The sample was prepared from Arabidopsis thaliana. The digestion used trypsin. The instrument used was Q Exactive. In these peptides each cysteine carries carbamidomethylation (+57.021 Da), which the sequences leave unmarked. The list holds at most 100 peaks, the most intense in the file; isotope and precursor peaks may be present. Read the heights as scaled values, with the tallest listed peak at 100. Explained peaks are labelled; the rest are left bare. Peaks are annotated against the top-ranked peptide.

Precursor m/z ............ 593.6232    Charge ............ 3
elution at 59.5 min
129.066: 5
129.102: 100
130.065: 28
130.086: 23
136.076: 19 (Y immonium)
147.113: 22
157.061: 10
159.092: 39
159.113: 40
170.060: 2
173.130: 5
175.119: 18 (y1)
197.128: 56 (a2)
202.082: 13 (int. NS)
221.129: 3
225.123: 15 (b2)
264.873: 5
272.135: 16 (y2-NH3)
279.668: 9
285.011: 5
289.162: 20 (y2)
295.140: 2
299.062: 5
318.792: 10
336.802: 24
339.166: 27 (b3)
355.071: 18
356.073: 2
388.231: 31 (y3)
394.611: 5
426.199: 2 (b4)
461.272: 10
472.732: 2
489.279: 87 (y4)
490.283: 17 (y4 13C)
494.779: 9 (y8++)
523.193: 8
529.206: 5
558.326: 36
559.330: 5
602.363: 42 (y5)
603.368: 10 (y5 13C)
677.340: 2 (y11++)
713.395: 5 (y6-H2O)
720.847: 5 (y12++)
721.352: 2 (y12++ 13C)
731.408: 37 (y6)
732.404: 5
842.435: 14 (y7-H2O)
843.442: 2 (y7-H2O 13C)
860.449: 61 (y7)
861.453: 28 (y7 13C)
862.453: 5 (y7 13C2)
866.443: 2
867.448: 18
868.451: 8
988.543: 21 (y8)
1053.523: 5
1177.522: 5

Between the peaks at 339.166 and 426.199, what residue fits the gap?
The gap comes to 87.033. The residue that fits is serine (S), residue mass 87.032.

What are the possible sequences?
(-17.03)-QLNSDSYKEELTVNR
Chance of being right: 0.99